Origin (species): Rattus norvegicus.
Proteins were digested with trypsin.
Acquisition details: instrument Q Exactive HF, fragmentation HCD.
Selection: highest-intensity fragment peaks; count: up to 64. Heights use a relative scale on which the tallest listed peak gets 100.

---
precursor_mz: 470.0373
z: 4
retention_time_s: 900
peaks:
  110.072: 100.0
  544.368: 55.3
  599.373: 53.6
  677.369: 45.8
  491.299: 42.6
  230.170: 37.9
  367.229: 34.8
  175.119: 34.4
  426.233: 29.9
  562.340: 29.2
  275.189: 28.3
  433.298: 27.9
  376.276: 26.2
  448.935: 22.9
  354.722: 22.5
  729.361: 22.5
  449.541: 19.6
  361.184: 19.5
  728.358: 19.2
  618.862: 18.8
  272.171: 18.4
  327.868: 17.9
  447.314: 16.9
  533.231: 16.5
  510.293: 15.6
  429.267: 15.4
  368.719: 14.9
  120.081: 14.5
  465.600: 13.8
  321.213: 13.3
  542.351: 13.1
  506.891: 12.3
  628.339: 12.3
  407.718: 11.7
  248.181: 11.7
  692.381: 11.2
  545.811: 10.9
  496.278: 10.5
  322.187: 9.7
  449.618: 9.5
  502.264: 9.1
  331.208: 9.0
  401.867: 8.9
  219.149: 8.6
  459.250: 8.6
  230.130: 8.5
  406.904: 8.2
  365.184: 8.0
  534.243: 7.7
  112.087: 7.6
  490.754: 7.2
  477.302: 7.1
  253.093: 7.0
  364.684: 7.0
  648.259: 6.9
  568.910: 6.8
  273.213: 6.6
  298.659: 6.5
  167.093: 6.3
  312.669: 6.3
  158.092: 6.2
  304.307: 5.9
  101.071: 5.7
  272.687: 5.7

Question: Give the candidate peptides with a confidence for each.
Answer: [TMT6plex]-EHQK[TMT6plex]PTGPPAK[TMT6plex]
Conf.: 0.98

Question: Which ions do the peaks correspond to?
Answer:
ion	m/z
Q immonium	101.071
H immonium	110.072
tag ion	230.170
y3^2	272.687
b3^2	312.669
y4^2	321.213
b4^3	327.868
y1	376.276
y2	447.314
b4^2	491.299
b2	496.278
y3	544.368
b7^2	618.862